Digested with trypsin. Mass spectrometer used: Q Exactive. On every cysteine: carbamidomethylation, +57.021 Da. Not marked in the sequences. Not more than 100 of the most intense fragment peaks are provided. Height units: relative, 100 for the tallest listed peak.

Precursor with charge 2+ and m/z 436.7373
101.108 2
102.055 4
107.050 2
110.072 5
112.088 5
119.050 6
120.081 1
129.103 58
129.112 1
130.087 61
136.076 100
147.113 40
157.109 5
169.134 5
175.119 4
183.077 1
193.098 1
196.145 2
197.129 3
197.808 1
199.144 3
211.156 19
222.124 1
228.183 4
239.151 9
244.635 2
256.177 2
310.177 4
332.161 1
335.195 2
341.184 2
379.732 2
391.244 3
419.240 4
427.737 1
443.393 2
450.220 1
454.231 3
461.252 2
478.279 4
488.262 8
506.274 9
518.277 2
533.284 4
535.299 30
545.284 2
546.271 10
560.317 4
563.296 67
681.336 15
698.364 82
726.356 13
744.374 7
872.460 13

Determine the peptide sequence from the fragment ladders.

A neutral mass of 871.460 Da follows from the precursor at m/z 436.7373 with charge 2+.

y series read C-terminus first; origin at water plus a proton (19.018):
y1 147.113: +128.095 = K
y2 310.177: +163.064 = Y
y4 454.231: +144.054 = a gap that fits G + S (order open)
The last y ion falls 418.24 short of MH+, which corresponds to unidentified residues

We read the b series from the N-terminus, starting from a proton (1.007):
b2 256.177: +255.170 = a gap that fits R + V (order open)
b3 419.240: +163.063 = Y
b4 506.274: +87.034 = S
b5 563.296: +57.022 = G
b6 726.356: +163.060 = Y
What remains between the final b ion and the whole peptide (MH+, less water)? 128.10 = K

Putting the steps together: <gap 255.170>YSGYK. This is not a full sequence.

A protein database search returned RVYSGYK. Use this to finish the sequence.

255.170 Da is RV, whose residues add up to 255.170.
The peptide's calculated mass is 871.455 Da.

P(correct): 99%
Labelled peaks: 101.11 -> Imm-K; 112.09 -> Imm-R-NH3; 129.10 -> y1-H2O; 129.11 -> a1; 130.09 -> y1-NH3; 136.08 -> Imm-Y; 147.11 -> y1; 228.18 -> a2; 239.15 -> b2-NH3; 244.64 -> b4-H2O 2+; 256.18 -> b2; 310.18 -> y2; 391.24 -> a3; 419.24 -> b3; 427.74 -> precursor-H2O 2+; 454.23 -> y4; 478.28 -> a4; 488.26 -> b4-H2O; 506.27 -> b4; 535.30 -> a5; 545.28 -> b5-H2O; 546.27 -> b5-NH3; 563.30 -> b5; 698.36 -> a6; 726.36 -> b6; 872.46 -> precursor